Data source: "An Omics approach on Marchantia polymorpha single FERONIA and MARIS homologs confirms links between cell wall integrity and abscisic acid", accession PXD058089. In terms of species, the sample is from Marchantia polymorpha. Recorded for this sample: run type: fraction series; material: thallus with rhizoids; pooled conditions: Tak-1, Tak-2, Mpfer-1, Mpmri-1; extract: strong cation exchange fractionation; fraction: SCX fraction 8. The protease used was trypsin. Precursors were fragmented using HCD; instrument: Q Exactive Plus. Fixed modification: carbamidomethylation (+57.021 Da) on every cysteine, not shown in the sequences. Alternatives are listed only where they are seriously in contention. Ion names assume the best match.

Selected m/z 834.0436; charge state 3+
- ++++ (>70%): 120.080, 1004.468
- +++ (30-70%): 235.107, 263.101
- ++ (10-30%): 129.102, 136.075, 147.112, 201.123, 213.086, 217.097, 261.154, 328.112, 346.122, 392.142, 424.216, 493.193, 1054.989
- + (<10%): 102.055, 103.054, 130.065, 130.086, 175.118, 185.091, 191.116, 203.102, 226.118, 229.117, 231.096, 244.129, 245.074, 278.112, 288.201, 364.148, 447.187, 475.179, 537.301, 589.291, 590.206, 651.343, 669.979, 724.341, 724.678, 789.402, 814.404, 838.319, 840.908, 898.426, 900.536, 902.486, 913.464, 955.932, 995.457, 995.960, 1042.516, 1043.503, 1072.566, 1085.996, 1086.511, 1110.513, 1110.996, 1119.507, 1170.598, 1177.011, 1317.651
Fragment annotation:
  147.112 y1
  261.154 y2
  424.216 y3
  537.301 y4
  651.343 y5
  814.404 y6
  913.464 y7
  1042.516 y8
  1170.598 y9
  840.908 y13(2+)
  898.426 y14(2+)
  955.932 y15(2+)
  1004.468 y16(2+)
  1054.989 y17(2+)
  1119.507 y18(2+)
  1177.011 y19(2+)
  263.101 b2
  392.142 b3
  493.193 b4
  129.102 y1-H2O
  130.086 y1-NH3
  244.129 y2-NH3
  995.457 y16-H2O(2+)
  995.960 y16-NH3(2+)
  1110.513 y18-H2O(2+)
  1110.996 y18-NH3(2+)
  475.179 b4-H2O
  235.107 a2
  364.148 a3
  185.091 internal PD-CO
  201.123 internal EV-CO
  203.102 internal ET-CO
  213.086 internal PD
  229.117 internal EV
  231.096 internal ET
  245.074 internal DE
  278.112 internal YN
  328.112 internal PDD
  346.122 internal DET
  590.206 internal PDDFD
  102.055 imm(E)
  120.080 imm(F)
  136.075 imm(Y)
Best match: FDETPDDFDTFKEVYNLYNK
Probability correct: 99%
Modifications: none
Molecular formula: C115H158N24O39
Explained intensity: 84%
Backbone bonds with an ion: 16 of 19
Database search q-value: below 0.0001
Neutral mass: 2499.109 Da
Residues the ladder does not order: F8-F11